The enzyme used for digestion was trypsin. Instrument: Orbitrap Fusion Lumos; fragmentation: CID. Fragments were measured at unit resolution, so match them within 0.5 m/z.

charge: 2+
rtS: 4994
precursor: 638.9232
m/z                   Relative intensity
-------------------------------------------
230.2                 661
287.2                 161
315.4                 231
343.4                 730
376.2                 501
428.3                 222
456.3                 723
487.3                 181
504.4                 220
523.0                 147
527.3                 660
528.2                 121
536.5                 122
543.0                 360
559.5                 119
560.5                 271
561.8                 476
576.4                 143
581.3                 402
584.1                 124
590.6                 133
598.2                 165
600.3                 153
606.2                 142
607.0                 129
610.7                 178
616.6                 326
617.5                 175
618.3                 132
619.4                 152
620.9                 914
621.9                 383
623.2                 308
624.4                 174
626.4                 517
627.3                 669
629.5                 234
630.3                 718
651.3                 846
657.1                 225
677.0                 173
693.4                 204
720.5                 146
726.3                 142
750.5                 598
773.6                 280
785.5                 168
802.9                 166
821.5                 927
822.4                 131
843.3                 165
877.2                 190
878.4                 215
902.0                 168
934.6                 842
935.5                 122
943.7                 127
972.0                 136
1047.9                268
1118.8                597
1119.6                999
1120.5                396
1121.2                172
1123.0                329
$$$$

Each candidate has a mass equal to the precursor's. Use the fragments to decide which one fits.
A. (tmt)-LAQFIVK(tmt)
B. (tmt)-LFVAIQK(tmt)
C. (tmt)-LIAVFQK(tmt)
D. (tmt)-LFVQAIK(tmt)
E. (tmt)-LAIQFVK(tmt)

It is C, (tmt)-LIAVFQK(tmt).

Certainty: very strong, 99%
Annotated peaks:
ion	m/z
a(1)+	315.4
y(1)+	376.2
a(2)+	428.3
b(2)+	456.3
y(2)-NH3+	487.3
y(2)+	504.4
b(3)+	527.3
b(3)+ M+1	528.2
b(4)+	626.4
prec-H2O++	630.3
y(3)+	651.3
y(4)+	750.5
b(5)+	773.6
y(5)+	821.5
y(5)+ M+1	822.4
y(6)+	934.6
y(6)+ M+1	935.5